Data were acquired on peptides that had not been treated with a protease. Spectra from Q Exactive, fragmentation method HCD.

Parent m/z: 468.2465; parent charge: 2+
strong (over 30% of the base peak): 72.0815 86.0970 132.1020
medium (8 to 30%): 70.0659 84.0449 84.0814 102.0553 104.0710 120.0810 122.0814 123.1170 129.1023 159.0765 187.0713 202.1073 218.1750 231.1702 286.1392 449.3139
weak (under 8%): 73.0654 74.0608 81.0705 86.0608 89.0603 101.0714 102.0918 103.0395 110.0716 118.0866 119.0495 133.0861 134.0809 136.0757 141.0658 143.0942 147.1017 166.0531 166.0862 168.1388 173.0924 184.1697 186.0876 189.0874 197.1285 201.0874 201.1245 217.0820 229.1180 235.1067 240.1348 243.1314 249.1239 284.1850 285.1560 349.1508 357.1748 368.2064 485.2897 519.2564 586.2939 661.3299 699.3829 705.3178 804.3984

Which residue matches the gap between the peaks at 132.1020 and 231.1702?
The gap equals 99.0682 and corresponds to valine (V), which has a residue mass of 99.0684.

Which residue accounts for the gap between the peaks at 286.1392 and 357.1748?
Peak-to-peak difference 71.0356; matches alanine (A), residue mass 71.0371.

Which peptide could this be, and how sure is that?
GEVAYGQVL
Reliability: highly likely, 95%
Next best: none in contention

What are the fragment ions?
86.10 → imm L/I
72.08 → imm V
132.10 → y1
187.07 → b2
159.08 → a2
102.06 → imm E
286.14 → b3
84.04 → imm E-H2O
231.17 → y2
136.08 → imm Y
186.09 → int(GQ)
101.07 → imm Q
349.15 → int(YGQ)
285.16 → int(GQV)
357.17 → b4
201.12 → int(EV-CO)
235.11 → int(AY)
705.32 → b7
229.12 → int(EV)

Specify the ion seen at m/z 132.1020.
The ion observed at m/z 132.1020 is y1. It represents the last residue (L), charge 1+.

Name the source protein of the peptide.
Protein YIPF4 (YIPF4, Q9BSR8), residues 160 to 168.

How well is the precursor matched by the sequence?
Theoretical m/z = 468.2453, thus error = +2.6 ppm.